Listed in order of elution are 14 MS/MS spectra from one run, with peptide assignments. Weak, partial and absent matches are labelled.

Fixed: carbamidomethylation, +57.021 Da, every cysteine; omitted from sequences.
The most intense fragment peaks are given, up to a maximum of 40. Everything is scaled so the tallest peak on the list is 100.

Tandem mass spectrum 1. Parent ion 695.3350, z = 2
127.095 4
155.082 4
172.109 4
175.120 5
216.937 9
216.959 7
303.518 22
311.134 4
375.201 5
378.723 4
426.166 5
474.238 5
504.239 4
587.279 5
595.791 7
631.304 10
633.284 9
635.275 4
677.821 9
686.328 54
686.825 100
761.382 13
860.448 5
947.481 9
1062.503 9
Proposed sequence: QAQDSVKEEAER
Conf.: 0.99
Not ruled out: n/a
Mods: none
Molecular formula: C55H92N18O24
Calculated mass: 1388.6532 Da
Matched intensity: 80%
Cleavages seen: 10 of 11
Explained peaks: 175.120: y1, 375.201: y3, 504.239: y4, 633.284: y5, 761.382: y6, 860.448: y7, 947.481: y8, 474.238: y8^2, 1062.503: y9, 595.791: y10^2, 631.304: y11^2, 587.279: y10-17^2, 311.134: b3-17, 426.166: b4-17, 172.109: a2, 686.328: parent-18^2, 686.825: parent-17^2

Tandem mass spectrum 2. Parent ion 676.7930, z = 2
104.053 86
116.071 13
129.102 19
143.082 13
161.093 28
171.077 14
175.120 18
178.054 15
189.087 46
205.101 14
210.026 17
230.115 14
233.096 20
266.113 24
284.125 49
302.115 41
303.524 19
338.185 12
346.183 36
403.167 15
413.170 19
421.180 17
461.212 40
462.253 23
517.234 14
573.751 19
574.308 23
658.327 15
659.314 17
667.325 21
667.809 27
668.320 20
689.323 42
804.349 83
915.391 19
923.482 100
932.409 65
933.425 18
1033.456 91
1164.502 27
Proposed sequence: STMTQDDIDNGR
Conf.: 0.99
Not ruled out: n/a
Mods: none
Molecular formula: C51H85N17O24S
Calculated mass: 1351.5674 Da
Matched intensity: 62%
Cleavages seen: 8 of 11
Explained peaks: 175.120: y1, 346.183: y3, 461.212: y4, 689.323: y6, 804.349: y7, 932.409: y8, 1033.456: y9, 517.234: y9^2, 1164.502: y10, 189.087: b2, 421.180: b4, 915.391: y8-17, 573.751: y10-18^2, 171.077: b2-18, 302.115: b3-18, 403.167: b4-18, 161.093: a2, 205.101: internal TM-28, 230.115: internal TQ, 233.096: internal TM, 104.053: imm(M)

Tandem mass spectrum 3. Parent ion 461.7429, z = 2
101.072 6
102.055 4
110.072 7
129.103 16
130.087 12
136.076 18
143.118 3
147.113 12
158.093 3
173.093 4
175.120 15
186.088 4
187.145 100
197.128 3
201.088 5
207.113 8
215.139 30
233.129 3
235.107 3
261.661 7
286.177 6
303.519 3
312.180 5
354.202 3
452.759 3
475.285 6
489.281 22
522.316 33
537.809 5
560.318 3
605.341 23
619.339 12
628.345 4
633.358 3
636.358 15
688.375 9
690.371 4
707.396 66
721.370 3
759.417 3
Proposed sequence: YAGASALGGR
Conf.: 0.85
Not ruled out: n/a
Mods: none
Molecular formula: C39H63N13O13
Calculated mass: 921.4668 Da
Matched intensity: 13%
Cleavages seen: 4 of 9
Explained peaks: 175.120: y1, 560.318: y6, 688.375: y8, 759.417: y9, 235.107: b2, 158.093: y1-17, 207.113: a2, 136.076: imm(Y)

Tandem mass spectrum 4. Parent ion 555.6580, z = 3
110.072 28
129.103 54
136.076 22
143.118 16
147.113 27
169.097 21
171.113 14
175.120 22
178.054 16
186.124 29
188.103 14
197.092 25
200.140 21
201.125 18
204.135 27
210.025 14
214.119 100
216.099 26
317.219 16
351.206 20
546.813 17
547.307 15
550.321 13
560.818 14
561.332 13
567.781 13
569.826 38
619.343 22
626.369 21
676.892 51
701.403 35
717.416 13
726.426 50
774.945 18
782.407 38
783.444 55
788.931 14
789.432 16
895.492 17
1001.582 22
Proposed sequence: VNVTIHTAKPGMVIGK
Conf.: 0.99
Not ruled out: n/a
Mods: none
Molecular formula: C74H129N21O20S
Calculated mass: 1663.9443 Da
Matched intensity: 68%
Cleavages seen: 10 of 15
Explained peaks: 147.113: y1, 204.135: y2, 317.219: y3, 701.403: y7, 351.206: y7^2, 1001.582: y10, 569.826: y11^2, 626.369: y12^2, 676.892: y13^2, 726.426: y14^2, 783.444: y15^2, 214.119: b2, 129.103: y1-18, 560.818: y11-18^2, 717.416: y14-18^2, 197.092: b2-17, 186.124: a2, 143.118: internal IG-28, 171.113: internal IG, 200.140: internal AK, 201.125: internal VT, 110.072: imm(H)

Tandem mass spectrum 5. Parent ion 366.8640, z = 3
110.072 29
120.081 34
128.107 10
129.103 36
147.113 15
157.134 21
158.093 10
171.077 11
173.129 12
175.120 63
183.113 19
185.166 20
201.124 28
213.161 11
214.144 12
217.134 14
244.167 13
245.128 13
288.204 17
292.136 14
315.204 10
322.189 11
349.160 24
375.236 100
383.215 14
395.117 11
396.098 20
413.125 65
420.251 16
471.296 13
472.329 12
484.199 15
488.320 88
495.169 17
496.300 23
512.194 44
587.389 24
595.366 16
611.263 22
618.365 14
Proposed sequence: CDHVVLSLR
Conf.: 0.99
Not ruled out: n/a
Mods: only the fixed ones
Molecular formula: C46H79N15O14S
Calculated mass: 1097.5652 Da
Matched intensity: 62%
Cleavages seen: 6 of 8
Explained peaks: 175.120: y1, 288.204: y2, 375.236: y3, 488.320: y4, 587.389: y5, 413.125: b3, 512.194: b4, 611.263: b5, 158.093: y1-17, 471.296: y4-17, 395.117: b3-18, 484.199: a4, 173.129: internal LS-28, 183.113: internal LS-18, 185.166: internal VL-28, 201.124: internal LS, 213.161: internal VL, 110.072: imm(H)

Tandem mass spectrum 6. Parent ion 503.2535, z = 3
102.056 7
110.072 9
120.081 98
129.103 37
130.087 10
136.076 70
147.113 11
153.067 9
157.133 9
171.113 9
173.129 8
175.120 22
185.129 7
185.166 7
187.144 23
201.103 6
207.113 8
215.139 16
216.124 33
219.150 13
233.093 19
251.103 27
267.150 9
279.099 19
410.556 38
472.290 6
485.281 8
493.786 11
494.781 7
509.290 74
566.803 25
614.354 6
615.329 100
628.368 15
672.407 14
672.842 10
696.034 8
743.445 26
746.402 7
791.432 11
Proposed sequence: YDPDTRLEETLR
Conf.: 0.90
Not ruled out: n/a
Mods: none
Molecular formula: C64H102N18O24
Calculated mass: 1506.7314 Da
Matched intensity: 51%
Cleavages seen: 5 of 11
Explained peaks: 175.120: y1, 509.290: y8^2, 566.803: y9^2, 615.329: y10^2, 410.556: y10^3, 672.842: y11^2, 279.099: b2, 251.103: a2, 187.144: internal TL-28, 215.139: internal TL, 102.056: imm(E), 136.076: imm(Y)

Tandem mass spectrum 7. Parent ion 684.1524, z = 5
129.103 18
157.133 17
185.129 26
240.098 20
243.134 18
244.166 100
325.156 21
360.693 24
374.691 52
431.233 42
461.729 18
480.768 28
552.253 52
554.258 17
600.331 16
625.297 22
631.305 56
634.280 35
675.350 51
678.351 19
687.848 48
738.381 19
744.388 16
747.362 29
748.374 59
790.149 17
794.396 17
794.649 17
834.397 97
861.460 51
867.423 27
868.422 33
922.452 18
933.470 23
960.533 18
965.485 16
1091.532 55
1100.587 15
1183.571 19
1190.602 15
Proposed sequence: HTRPSQTNPQGGIIEQEAPIHVSNVMHVDPK
Conf.: 0.60
Not ruled out: n/a
Explained peaks: 244.166: y2, 965.485: y17^2, 738.381: y20^3, 922.452: b8, 461.729: b8^2, 631.305: b12^2, 687.848: b13^2, 744.388: b14^2, 129.103: y1-18, 1190.602: y22-18^2, 625.297: internal PSQTNP

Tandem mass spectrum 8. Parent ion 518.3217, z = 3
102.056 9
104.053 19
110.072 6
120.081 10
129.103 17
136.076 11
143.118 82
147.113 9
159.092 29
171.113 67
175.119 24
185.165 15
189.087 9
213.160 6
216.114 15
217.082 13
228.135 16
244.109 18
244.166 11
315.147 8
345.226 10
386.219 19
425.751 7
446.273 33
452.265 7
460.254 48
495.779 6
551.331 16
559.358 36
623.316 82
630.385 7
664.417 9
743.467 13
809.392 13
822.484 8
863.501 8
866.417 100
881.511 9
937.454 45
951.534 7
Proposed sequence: AVVKPVEGTILTVAR
Conf.: 0.90
Not ruled out: n/a
Mods: none
Molecular formula: C70H125N19O20
Calculated mass: 1551.9348 Da
Matched intensity: 32%
Cleavages seen: 6 of 14
Explained peaks: 175.119: y1, 345.226: y3, 446.273: y4, 559.358: y5, 171.113: b2, 881.511: b9, 863.501: b9-18, 143.118: a2, 102.056: imm(E)
Apparently also in the isolation window: VAGWYGLDR, 2+, precursor 518.77. Ions: 228.135: b3, 460.254: y4, 623.316: y5, 809.392: y6, 866.417: y7, 937.454: y8

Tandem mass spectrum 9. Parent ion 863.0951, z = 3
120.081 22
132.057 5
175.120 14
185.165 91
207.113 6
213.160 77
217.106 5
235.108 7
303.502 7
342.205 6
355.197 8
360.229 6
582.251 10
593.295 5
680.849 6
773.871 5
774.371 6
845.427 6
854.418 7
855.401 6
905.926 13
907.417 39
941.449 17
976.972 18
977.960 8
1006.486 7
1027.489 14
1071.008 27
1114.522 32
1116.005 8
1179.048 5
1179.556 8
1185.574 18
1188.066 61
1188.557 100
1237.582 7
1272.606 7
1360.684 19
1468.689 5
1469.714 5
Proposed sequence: IVFSSTAATYGEPEKVPIDEYDR
Conf.: 0.99
Not ruled out: n/a
Mods: none
Molecular formula: C116H175N27O40
Calculated mass: 2586.2490 Da
Matched intensity: 74%
Cleavages seen: 15 of 22
Explained peaks: 175.120: y1, 582.251: y4, 907.417: y7, 1006.486: y8, 1360.684: y11, 680.849: y11^2, 773.871: y13^2, 855.401: y14^2, 905.926: y15^2, 941.449: y16^2, 976.972: y17^2, 1027.489: y18^2, 1071.008: y19^2, 1114.522: y20^2, 1188.066: y21^2, 1237.582: y22^2, 213.160: b2, 360.229: b3, 1179.048: y21-18^2, 1179.556: y21-17^2, 185.165: a2, 207.113: internal FS-28, 235.108: internal FS, 355.197: internal PEK, 120.081: imm(F), 774.371: y13^2 iso1

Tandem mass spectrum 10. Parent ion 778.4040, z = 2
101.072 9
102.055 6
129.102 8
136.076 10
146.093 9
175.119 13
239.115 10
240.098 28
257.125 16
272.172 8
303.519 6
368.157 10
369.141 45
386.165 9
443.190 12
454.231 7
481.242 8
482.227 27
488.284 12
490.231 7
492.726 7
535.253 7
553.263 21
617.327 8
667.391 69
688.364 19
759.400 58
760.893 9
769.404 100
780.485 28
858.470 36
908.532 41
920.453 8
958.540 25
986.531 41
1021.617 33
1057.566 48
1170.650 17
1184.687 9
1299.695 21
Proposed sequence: QQELAQVAAEALER
Conf.: 0.90
Not ruled out: n/a
Mods: none
Molecular formula: C65H110N20O24
Calculated mass: 1554.8002 Da
Matched intensity: 65%
Cleavages seen: 10 of 13
Explained peaks: 175.119: y1, 488.284: y4, 617.327: y5, 688.364: y6, 759.400: y7, 858.470: y8, 986.531: y9, 1057.566: y10, 1170.650: y11, 1299.695: y12, 257.125: b2, 386.165: b3, 239.115: b2-18, 240.098: b2-17, 368.157: b3-18, 369.141: b3-17, 481.242: b4-18, 482.227: b4-17, 553.263: b5-17, 101.072: a1, 769.404: parent-18^2, 102.055: imm(E)

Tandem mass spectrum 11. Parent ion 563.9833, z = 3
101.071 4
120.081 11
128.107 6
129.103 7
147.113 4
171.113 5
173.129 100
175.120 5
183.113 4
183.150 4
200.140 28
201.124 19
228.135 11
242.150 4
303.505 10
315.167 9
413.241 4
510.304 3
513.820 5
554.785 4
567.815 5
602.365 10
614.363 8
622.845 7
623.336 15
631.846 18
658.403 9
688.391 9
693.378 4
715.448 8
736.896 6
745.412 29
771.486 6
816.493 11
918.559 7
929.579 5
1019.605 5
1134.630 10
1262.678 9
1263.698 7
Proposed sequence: SINIQDTFLNQLRK
Conf.: 0.99
Not ruled out: n/a
Mods: none
Molecular formula: C74H124N22O23
Calculated mass: 1688.9210 Da
Matched intensity: 78%
Cleavages seen: 9 of 13
Explained peaks: 147.113: y1, 658.403: y5, 771.486: y6, 918.559: y7, 1019.605: y8, 510.304: y8^2, 1134.630: y9, 567.815: y9^2, 1262.678: y10, 631.846: y10^2, 688.391: y11^2, 745.412: y12^2, 201.124: b2, 315.167: b3, 129.103: y1-18, 200.140: y3-17^2, 622.845: y10-18^2, 623.336: y10-17^2, 736.896: y12-17^2, 183.113: b2-18, 173.129: a2, 228.135: internal IN, 242.150: internal IQ, 101.071: imm(Q), 120.081: imm(F)

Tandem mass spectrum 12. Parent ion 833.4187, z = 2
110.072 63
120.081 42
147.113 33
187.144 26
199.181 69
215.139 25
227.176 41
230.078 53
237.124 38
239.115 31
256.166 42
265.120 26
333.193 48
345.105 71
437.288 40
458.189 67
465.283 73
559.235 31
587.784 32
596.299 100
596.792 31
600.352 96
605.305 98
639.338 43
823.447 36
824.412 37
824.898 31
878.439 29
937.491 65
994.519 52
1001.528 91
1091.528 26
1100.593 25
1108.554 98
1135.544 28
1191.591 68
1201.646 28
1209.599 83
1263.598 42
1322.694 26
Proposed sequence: TYAETVGLDAEEVLR
Conf.: 0.90
Not ruled out: n/a
Mods: none
Molecular formula: C72H116N18O27
Calculated mass: 1664.8257 Da
Matched intensity: 14%
Cleavages seen: 4 of 14
Explained peaks: 1001.528: y9, 1100.593: y10, 1201.646: y11, 265.120: b2, 237.124: a2, 824.412: parent-18^2, 824.898: parent-17^2

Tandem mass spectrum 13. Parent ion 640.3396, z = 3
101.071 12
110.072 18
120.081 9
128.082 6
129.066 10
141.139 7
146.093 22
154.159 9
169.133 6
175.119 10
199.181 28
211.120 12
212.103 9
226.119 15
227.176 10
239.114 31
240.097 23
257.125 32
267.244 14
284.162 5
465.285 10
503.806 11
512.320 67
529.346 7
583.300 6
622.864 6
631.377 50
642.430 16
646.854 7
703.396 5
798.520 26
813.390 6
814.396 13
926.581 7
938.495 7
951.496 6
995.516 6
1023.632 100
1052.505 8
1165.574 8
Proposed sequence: (ac)-TNNAAIVELSQTANKFR
Conf.: 0.90
Not ruled out: n/a
Mods: acetylation on the N-terminus
Molecular formula: C82H135N25O28
Calculated mass: 1917.9908 Da
Matched intensity: 12%
Cleavages seen: 4 of 16
Explained peaks: 175.119: y1, 951.496: y8, 646.854: y11^2, 703.396: y12^2, 240.097: b2-18, 1165.574: b11-18, 101.071: imm(Q), 120.081: imm(F)

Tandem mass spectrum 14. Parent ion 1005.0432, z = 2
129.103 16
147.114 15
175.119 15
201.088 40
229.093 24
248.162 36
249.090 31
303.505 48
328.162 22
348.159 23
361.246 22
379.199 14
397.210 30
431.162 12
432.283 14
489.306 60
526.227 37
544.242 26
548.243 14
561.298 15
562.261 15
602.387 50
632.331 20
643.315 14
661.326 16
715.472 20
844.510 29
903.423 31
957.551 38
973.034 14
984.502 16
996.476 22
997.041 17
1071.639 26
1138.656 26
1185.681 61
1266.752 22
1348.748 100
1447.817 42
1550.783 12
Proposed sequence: EAITM(ox)VYNNIEILGAITK
Conf.: 0.99
Not ruled out: n/a
Mods: oxidation on M5
Molecular formula: C89H149N21O29S
Calculated mass: 2008.0551 Da
Matched intensity: 66%
Cleavages seen: 13 of 17
Explained peaks: 147.114: y1, 248.162: y2, 361.246: y3, 432.283: y4, 489.306: y5, 602.387: y6, 715.472: y7, 844.510: y8, 1071.639: y10, 1185.681: y11, 1348.748: y12, 1447.817: y13, 201.088: b2, 562.261: b5, 661.326: b6, 129.103: y1-18, 397.210: b4-18, 544.242: b5-18, 643.315: b6-18, 973.034: parent-64^2, 229.093: internal NN, 249.090: internal TM(ox), 348.159: internal TM(ox)V

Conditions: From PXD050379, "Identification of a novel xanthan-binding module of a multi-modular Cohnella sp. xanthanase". Sample organism: Cohnella sp. A xanthan-degrading Cohnella sp. isolate from spoiled food thickener was grown on LB, glucose mineral medium or xanthan mineral medium. Culture supernatant secretomes (three biological replicates per medium) were compared by label-free proteomics to find xanthan-induced enzymes, leading to the xanthanase CspXan9 and its novel CBM66 xanthan-binding module. Culture supernatants in LDS buffer, short NuPAGE run, in-gel trypsin digestion; nanoLC C18 110 min gradient on Q Exactive HF-X, positive DDA HCD; MaxQuant LFQ. The digest was prepared with trypsin. The method of fragmentation was HCD.